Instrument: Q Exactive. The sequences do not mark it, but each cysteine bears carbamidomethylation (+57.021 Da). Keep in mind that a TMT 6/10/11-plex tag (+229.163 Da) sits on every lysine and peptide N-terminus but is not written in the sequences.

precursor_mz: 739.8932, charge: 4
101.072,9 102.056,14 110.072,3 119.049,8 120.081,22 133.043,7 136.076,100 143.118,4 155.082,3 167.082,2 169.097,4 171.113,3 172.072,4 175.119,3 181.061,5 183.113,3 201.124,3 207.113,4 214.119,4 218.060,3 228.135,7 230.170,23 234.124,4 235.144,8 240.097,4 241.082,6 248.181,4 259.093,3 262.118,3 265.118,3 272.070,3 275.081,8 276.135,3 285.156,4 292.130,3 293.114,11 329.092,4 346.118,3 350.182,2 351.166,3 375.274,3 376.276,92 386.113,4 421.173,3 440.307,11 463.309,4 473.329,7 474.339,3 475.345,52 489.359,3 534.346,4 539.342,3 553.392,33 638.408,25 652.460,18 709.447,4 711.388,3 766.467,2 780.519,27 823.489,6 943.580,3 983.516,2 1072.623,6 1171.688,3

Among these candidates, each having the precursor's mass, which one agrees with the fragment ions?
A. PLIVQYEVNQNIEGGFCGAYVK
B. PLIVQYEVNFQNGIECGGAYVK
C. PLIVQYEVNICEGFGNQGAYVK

The answer is B, PLIVQYEVNFQNGIECGGAYVK. Matches among the b and y ions: 12 for A, 14 for B and 12 for C.

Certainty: 99%
Assignments:
- 136.076: Imm-Y
- 376.276: y1
- 475.345: y2
- 553.392: b3
- 780.519: b5
- 638.408: y3
- 230.170: tag ion
- 120.081: Imm-F
- 652.460: b4
- 102.056: Imm-E
- 440.307: b2
- 293.114: internal-YE
- 101.072: Imm-Q
- 275.081: internal-CGG
- 133.043: Imm-C(cam)
- 228.135: internal-VQ
- 1072.623: b7
- 823.489: y6
- 709.447: y4
- 234.124: internal-NF-CO
- 214.119: internal-VN
- 172.072: internal-NG
- 285.156: internal-NGI
- 143.118: internal-GI-CO
- 265.118: internal-YE-CO
- 943.580: b6
- 262.118: internal-NF
- 218.060: internal-CG
- 346.118: internal-CGGA
- 1171.688: b8
- 292.130: internal-QY
- 171.113: internal-GI
- 421.173: internal-QYE
- 276.135: internal-FQ
- 983.516: y7
- 766.467: y5